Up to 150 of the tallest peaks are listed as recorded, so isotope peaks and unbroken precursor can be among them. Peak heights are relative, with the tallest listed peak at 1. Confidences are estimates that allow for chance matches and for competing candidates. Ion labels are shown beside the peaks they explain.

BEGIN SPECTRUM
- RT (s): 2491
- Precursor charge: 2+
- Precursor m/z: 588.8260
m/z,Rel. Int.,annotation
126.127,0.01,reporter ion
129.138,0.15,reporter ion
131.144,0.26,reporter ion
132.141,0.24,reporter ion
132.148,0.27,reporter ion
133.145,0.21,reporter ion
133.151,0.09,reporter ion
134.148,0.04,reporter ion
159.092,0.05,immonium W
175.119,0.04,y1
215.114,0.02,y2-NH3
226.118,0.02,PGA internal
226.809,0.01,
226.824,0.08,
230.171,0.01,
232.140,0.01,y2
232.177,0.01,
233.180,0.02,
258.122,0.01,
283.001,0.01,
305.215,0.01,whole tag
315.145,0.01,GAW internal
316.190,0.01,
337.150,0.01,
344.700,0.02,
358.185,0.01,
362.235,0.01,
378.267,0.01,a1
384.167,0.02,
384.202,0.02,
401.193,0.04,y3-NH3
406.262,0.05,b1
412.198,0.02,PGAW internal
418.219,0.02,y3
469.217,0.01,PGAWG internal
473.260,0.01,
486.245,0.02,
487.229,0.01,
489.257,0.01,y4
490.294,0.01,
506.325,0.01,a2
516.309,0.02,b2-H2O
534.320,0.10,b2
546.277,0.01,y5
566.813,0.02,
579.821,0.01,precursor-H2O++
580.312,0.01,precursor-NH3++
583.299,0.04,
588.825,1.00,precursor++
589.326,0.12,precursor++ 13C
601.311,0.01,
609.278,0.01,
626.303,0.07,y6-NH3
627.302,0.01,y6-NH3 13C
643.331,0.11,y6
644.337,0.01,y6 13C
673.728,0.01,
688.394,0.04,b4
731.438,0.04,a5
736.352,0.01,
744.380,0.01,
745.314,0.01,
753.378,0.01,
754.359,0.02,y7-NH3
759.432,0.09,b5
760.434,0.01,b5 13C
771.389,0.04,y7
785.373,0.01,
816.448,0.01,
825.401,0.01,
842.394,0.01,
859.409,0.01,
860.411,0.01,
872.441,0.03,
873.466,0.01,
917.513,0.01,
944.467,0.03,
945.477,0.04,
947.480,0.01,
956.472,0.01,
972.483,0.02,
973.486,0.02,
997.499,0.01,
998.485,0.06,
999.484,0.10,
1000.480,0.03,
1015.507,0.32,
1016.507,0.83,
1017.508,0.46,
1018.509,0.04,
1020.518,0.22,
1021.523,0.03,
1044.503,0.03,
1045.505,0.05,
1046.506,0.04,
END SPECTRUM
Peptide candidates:
  [+304.2071]-TQPGAWGR: almost certain
Modifications: a TMTpro tag on the N-terminus; Backbone bonds with an ion: 7 of 7; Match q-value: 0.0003; Observed mass: 1175.637 Da; Residues whose order the peaks leave open: none

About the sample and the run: Digestion enzyme: trypsin. What were the spectra measured on? Orbitrap Fusion Lumos.